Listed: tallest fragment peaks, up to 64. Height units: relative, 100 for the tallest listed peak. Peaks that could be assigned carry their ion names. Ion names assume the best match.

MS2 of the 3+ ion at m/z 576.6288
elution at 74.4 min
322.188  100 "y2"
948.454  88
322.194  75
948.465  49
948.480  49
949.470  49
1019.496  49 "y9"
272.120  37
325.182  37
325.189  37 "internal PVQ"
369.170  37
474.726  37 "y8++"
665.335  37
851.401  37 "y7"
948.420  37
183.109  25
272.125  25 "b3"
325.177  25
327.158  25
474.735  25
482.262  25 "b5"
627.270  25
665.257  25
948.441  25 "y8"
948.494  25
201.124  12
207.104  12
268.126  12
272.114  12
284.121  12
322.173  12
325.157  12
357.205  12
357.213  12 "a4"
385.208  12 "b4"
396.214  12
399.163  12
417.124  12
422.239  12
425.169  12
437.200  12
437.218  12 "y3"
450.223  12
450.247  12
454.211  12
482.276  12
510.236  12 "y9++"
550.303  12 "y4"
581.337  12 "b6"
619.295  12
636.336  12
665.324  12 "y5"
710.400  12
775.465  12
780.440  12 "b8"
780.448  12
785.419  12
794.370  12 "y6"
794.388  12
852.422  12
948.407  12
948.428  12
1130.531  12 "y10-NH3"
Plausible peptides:
#1 VGDLPVQAPGEDLDFR [0.99]
Modifications: none | Formula: C76H118N20O26 | Calculated monoisotopic mass: 1726.8526 Da | Intensity explained: 31% | Measured neutral mass: 1726.865 Da

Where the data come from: The sample is from Chlamydomonas reinhardtii. Peptides were produced with trypsin as the protease. Instrument used: TripleTOF 5600.